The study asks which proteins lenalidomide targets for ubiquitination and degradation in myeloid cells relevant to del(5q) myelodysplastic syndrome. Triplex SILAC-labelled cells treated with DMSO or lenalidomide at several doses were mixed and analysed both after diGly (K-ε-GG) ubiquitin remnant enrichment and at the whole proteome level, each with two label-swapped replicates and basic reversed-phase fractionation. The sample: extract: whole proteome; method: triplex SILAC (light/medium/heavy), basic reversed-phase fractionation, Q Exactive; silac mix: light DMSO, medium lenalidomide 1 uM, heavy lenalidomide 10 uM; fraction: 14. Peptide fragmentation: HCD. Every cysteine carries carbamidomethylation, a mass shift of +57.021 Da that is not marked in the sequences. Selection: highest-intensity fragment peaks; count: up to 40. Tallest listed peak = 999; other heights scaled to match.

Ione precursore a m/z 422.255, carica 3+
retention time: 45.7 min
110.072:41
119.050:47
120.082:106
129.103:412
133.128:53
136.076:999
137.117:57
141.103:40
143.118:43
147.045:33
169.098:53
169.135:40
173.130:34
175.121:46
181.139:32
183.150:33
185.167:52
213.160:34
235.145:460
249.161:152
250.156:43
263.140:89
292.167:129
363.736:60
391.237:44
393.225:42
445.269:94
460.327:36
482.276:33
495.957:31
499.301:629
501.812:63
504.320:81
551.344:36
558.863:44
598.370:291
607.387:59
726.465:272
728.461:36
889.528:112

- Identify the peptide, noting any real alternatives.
  #1 YVIYKVPQVR | firm

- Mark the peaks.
  y1 (175.121); y4 (499.301); y4^2+ (250.156); y5 (598.370); y6 (726.465); y6^2+ (363.736); y7 (889.528); y7^2+ (445.269); y8^2+ (501.812); y9^2+ (551.344); b2 (263.140); y4-NH3 (482.276); a2 (235.145); internal-VI-CO (185.167); internal-VI (213.160); internal-YK (292.167); internal-YKV (391.237); internal-VIYK (504.320); Y immonium (136.076)

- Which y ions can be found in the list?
  y1, y4, y5, y6, y7, y8 and y9.

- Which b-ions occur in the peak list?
  b2.

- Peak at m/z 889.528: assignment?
  The peak at m/z 889.528 is assigned to y7, which represents the last 7 residues (YKVPQVR), charge 1+.

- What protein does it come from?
  U2 small nuclear ribonucleoprotein A' (SNRPA1, P09661), residues 134 to 143.